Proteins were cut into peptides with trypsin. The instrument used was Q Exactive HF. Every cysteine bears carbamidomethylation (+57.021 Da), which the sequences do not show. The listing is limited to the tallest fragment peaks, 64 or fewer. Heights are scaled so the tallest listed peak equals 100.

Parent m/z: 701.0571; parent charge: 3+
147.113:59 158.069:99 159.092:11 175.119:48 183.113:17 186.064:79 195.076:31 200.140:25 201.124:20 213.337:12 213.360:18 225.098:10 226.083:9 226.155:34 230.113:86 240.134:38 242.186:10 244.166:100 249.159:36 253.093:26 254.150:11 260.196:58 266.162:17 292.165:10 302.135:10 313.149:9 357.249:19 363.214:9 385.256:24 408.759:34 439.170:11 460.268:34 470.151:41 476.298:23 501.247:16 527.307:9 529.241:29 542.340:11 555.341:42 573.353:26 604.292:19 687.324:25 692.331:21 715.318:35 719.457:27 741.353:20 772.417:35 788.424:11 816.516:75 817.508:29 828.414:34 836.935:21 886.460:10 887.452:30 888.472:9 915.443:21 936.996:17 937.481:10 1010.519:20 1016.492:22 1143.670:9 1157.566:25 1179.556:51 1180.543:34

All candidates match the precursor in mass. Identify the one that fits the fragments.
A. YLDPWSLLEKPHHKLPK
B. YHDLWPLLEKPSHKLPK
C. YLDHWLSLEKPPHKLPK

Answer: C, YLDHWLSLEKPPHKLPK.

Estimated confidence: firm
Identified fragments: y1 at 147.113, immonium W at 159.092, y2-H2O at 226.155, y2 at 244.166, a2 at 249.159, y3 at 357.249, internal PHK at 363.214, y7 2+ at 408.759, internal DHW at 439.170, internal KPPH at 460.268, internal PHKL at 476.298, a4 at 501.247, b4 at 529.241, internal PPHKL at 573.353, a5 at 687.324, b5 at 715.318, y6 at 719.457, y7 at 816.516, b6 at 828.414, b7 at 915.443, b8-H2O at 1010.519, b9 at 1157.566